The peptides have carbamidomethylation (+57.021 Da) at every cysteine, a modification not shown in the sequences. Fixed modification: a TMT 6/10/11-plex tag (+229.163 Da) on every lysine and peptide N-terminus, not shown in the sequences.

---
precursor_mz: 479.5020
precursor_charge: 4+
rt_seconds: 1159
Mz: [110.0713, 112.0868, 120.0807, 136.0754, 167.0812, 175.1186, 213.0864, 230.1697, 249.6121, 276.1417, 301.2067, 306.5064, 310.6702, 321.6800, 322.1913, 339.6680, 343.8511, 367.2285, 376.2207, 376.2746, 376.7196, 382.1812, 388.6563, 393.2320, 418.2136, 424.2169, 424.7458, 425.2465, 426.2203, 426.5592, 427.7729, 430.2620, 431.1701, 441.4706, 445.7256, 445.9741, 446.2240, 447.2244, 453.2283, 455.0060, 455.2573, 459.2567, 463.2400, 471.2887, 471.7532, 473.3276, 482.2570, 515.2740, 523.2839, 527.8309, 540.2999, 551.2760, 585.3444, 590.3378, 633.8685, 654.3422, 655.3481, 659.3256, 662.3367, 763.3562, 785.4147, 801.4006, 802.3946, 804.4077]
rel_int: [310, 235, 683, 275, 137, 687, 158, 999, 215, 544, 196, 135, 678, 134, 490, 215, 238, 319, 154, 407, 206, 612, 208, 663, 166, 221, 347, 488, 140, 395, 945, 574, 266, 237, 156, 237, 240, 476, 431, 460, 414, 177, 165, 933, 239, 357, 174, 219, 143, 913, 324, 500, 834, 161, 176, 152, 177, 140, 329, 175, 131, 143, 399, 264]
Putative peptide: HDS(+79.97)PDLSPQRPK
Estimated probability: 99%
Modified residues: phosphorylation on S3; Chemical formula: C74[13C]8H134N21[15N]2O27P; Calculated mass: 1913.9766 Da; Error: +1.2 ppm; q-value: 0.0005; Protein's organism: Danio rerio
Interpreted peaks:
110.0713 → imm H
112.0868 → imm R-NH3
230.1697 → tag ion
276.1417 → b3-H3PO4²⁺
367.2285 → b1
376.2746 → y1
382.1812 → b5-H3PO4²⁺
427.7729 → y5²⁺
431.1701 → b5²⁺
455.0060 → precursor-H3PO4⁴⁺
455.2573 → precursor-H3PO4⁴⁺ isotope
471.2887 → y6²⁺
473.3276 → y2
482.2570 → b2
527.8309 → y7²⁺
551.2760 → b3-H3PO4
585.3444 → y8²⁺
633.8685 → y9²⁺
763.3562 → b5-H3PO4

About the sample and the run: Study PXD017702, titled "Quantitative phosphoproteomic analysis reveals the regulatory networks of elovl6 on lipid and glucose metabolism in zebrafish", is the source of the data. Source species: Danio rerio. The sample: material: liver; extract: IMAC phosphopeptide enrichment; tmt mix: wild type and elovl6 knockout livers. Digestion: trypsin. Instrument and fragmentation method: Q Exactive Plus, HCD.